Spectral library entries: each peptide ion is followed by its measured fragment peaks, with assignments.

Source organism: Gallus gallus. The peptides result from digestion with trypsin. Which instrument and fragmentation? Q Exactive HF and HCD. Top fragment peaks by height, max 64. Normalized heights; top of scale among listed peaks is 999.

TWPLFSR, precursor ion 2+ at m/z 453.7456
```
120.081 | 270 [immonium F]
129.066 | 464
129.102 | 87
130.066 | 57
130.086 | 32
132.081 | 346
136.076 | 112
143.081 | 33
143.118 | 80
145.097 | 30
147.113 | 47
157.134 | 23
158.083 | 14
158.093 | 25 [y(1)-NH3]
159.091 | 116 [immonium W]
169.076 | 18
169.134 | 11
170.060 | 38
171.112 | 15
173.093 | 16
173.128 | 40
175.119 | 150 [y(1)]
183.149 | 252 [PL-CO internal]
185.165 | 16
187.087 | 335
187.144 | 22
197.107 | 20
199.181 | 15
200.140 | 12
201.123 | 24
205.098 | 12
207.113 | 11 [FS-CO internal]
211.144 | 159 [PL internal]
215.117 | 19
215.140 | 10
216.114 | 29
217.138 | 13
233.165 | 23
235.107 | 32 [FS internal]
243.110 | 20
244.109 | 12
245.125 | 50 [y(2)-NH3]
260.139 | 655 [a(2)]
260.197 | 17
262.150 | 45 [y(2)]
270.124 | 20 [b(2)-H2O]
288.134 | 154 [b(2)]
358.213 | 47 [PLF internal]
378.130 | 16
392.192 | 53 [y(3)-NH3]
409.220 | 198 [y(3)]
445.245 | 17 [PLFS internal]
505.280 | 12 [y(4)-NH3]
522.304 | 167 [y(4)]
550.301 | 11
559.322 | 11
601.344 | 39 [y(5)-H2O]
602.332 | 69 [y(5)-NH3]
619.356 | 999 [y(5)]
619.455 | 17
734.423 | 13
736.390 | 13
```
Match probability: 99%

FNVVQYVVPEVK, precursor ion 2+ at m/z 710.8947
```
120.081 | 999 [immonium F]
129.102 | 134 [y(1)-H2O]
130.086 | 28 [y(1)-NH3]
136.076 | 189 [immonium Y]
147.113 | 49 [y(1)]
159.091 | 51
173.129 | 38
175.119 | 145
183.149 | 42
185.165 | 23
186.123 | 20
191.082 | 31
197.129 | 20 [VP internal]
199.180 | 24
200.139 | 21 [VQ-CO internal]
201.123 | 46 [EV-CO internal]
211.144 | 23
216.098 | 40
219.150 | 32
227.103 | 41 [PE internal]
228.135 | 50 [VQ internal]
229.117 | 21 [EV internal]
242.150 | 21
245.094 | 31 [b(2)-NH3]
246.182 | 54 [y(2)]
262.119 | 261 [b(2)]
288.083 | 22
288.204 | 22
299.139 | 21
326.172 | 40 [VPE internal]
341.221 | 23
361.188 | 86 [b(3)]
391.197 | 38 [VQY internal]
451.268 | 100
472.277 | 223 [y(4)]
490.267 | 32 [VVQY internal]
566.295 | 47
568.384 | 40
571.352 | 43 [y(5)]
624.336 | 27
667.342 | 75
670.421 | 29 [y(6)]
706.336 | 26
764.359 | 38
781.386 | 122
833.479 | 46 [y(7)]
838.415 | 24
849.448 | 33
853.409 | 23
855.459 | 115
864.423 | 28
865.411 | 60
882.433 | 277
944.514 | 21 [y(8)-NH3]
954.452 | 27
961.536 | 37 [y(8)]
963.494 | 24
964.479 | 29
974.532 | 23
981.502 | 115
1002.527 | 105
1060.605 | 34 [y(9)]
1128.570 | 31
1149.596 | 45
```
Match probability: 99%

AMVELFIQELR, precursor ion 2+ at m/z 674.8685
```
120.081 | 999 [immonium F]
127.087 | 236
129.066 | 67
129.102 | 590
130.065 | 143
130.086 | 168
133.043 | 66
136.076 | 468
141.102 | 67
143.118 | 96
147.113 | 232
157.134 | 88
158.092 | 63 [y(1)-NH3]
159.092 | 510
169.097 | 91
169.133 | 77
171.113 | 85
173.129 | 87
175.090 | 251 [a(2)]
175.119 | 346 [y(1)]
183.114 | 64
183.149 | 120
185.129 | 90
185.164 | 77
189.069 | 114
197.128 | 136
199.181 | 242
200.140 | 71
201.088 | 63
201.124 | 175
203.085 | 272 [b(2)]
211.144 | 68
215.139 | 110
221.129 | 324
227.176 | 187
228.136 | 78
229.118 | 188
233.165 | 131
242.150 | 71
243.133 | 75
249.123 | 105
260.107 | 146
261.159 | 87
288.204 | 93 [y(2)]
302.152 | 72 [b(3)]
450.246 | 63
500.357 | 77
545.307 | 98 [y(4)]
551.294 | 85
658.393 | 140 [y(5)]
679.355 | 104
762.393 | 81
778.449 | 226
805.458 | 262 [y(6)]
841.396 | 71
861.459 | 63
891.531 | 150
918.542 | 188 [y(7)]
962.571 | 191
1008.532 | 72
1047.585 | 211 [y(8)]
1091.608 | 74
1146.650 | 128 [y(9)]
1219.673 | 86
```
Match probability: 99%

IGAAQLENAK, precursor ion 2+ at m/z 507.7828
```
120.081 | 45
127.087 | 20
129.066 | 99 [GA internal]
129.102 | 337 [y(1)-H2O]
130.086 | 112 [y(1)-NH3]
136.076 | 125
143.081 | 101 [AA internal]
143.118 | 234 [a(2)]
147.113 | 178 [y(1)]
155.081 | 67
157.098 | 26
171.113 | 999 [b(2)]
173.129 | 23
175.119 | 48
183.077 | 44
197.128 | 164
199.182 | 19
200.103 | 241 [AQ internal]
200.140 | 27 [y(2)-H2O]
201.125 | 19 [y(2)-NH3]
205.102 | 22
214.155 | 33 [a(3)]
215.140 | 54
217.131 | 39
218.150 | 100 [y(2)]
225.123 | 22
226.119 | 22
228.631 | 38
242.150 | 363 [b(3)]
242.181 | 23
244.092 | 19 [EN internal]
268.165 | 41
271.140 | 64 [AAQ internal]
283.143 | 27
285.193 | 78 [a(4)]
313.187 | 72 [b(4)]
315.169 | 68 [y(3)-NH3]
328.162 | 66 [GAAQ internal]
332.193 | 225 [y(3)]
353.183 | 41
354.171 | 25
357.177 | 41 [LEN internal]
371.197 | 20
424.216 | 27 [b(5)-NH3]
426.198 | 28
428.215 | 35 [LENA internal]
441.248 | 38 [b(5)]
443.227 | 81 [y(4)-H2O]
461.237 | 198 [y(4)]
539.249 | 20
557.291 | 25 [y(5)-NH3]
570.283 | 25
574.321 | 270 [y(5)]
627.313 | 21
667.331 | 21
684.365 | 53 [y(6)-H2O]
685.352 | 157 [y(6)-NH3]
702.377 | 153 [y(6)]
738.371 | 33
755.380 | 39
773.414 | 218 [y(7)]
844.454 | 108 [y(8)]
884.450 | 52 [y(9)-NH3]
901.474 | 441 [y(9)]
```
Match probability: 99%

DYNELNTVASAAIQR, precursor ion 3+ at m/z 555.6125
```
120.081 | 257
129.102 | 193
130.086 | 49
131.081 | 50
136.076 | 316 [immonium Y]
143.118 | 48
147.113 | 78
157.133 | 87
158.092 | 42 [y(1)-NH3]
159.076 | 52
159.092 | 59
171.113 | 46
173.092 | 44
173.128 | 208
175.119 | 330 [y(1)]
183.149 | 66
185.165 | 981
197.129 | 54
199.181 | 53
201.123 | 79
211.144 | 54
213.087 | 47
213.160 | 231
215.139 | 47
216.098 | 133
226.082 | 65
228.134 | 49
233.129 | 60
244.092 | 174
251.103 | 303 [a(2)]
251.150 | 47
271.141 | 52
279.096 | 54 [b(2)]
285.157 | 77
286.150 | 52 [y(2)-NH3]
303.178 | 46 [y(2)]
312.155 | 57
321.156 | 43
326.172 | 44
338.181 | 49
357.177 | 66 [NEL internal]
416.262 | 61 [y(3)]
418.204 | 45
443.252 | 55
484.218 | 41
487.299 | 142 [y(4)]
501.246 | 132
522.183 | 55 [b(4)]
531.289 | 42
558.337 | 80 [y(5)]
614.330 | 195
638.304 | 66
645.368 | 185 [y(6)]
716.404 | 355 [y(7)]
727.414 | 108
751.385 | 75
760.416 | 43
841.458 | 61
864.475 | 56
865.475 | 60
881.455 | 49
898.478 | 999
909.425 | 49
997.546 | 218
```
Match probability: 99%